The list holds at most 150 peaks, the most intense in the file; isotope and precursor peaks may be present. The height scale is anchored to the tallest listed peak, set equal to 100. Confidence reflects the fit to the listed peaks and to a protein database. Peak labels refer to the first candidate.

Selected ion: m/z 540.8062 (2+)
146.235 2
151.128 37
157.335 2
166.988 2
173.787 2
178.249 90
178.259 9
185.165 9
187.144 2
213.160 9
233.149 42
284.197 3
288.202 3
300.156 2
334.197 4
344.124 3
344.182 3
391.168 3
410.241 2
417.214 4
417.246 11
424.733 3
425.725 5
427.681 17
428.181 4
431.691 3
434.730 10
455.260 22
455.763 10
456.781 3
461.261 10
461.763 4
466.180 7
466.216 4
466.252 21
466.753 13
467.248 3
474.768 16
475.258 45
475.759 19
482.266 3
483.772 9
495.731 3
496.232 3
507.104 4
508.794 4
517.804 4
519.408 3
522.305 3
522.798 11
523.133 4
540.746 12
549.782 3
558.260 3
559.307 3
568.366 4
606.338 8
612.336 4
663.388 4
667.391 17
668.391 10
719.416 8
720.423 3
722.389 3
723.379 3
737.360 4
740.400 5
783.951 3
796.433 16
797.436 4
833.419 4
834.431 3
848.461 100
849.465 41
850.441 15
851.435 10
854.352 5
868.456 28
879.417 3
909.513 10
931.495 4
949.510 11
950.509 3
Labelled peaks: y2 +TL at 233.149, y5 +HLE at 612.336, y6 +Q at 740.400, y7 +Q at 868.456, y7++ at 434.730, b2 +VL at 213.160, b5 +QQH at 606.338, b6 +L at 719.416, b7 +E at 848.461, b7++ at 424.733, b8 +T at 949.510, b8++ at 475.258, y3-H2O at 344.182, y6-H2O at 722.389, y7-H2O at 850.441, y7-H2O++ at 425.725, y8-H2O++ at 482.266, b8-H2O at 931.495, b8-H2O++ at 466.252, a2 at 185.165, b8-H2O++ 13C at 466.753, b8++ 13C at 475.759, b6 13C at 720.423, b7 13C at 849.465, b8 13C at 950.509
Best candidate: VLQQHLETL 99%
Elemental formula: C48H81N13O15
Error: +0.3 ppm
Share of listed intensity explained: 48%
Bonds covered: 7 of 8
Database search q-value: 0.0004

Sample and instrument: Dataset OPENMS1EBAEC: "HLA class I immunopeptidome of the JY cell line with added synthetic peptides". Taxon: Homo sapiens. Conditions of this sample: strain: JY cell line. Digestion: none; peptides measured without protease treatment. Fragmentation: CID.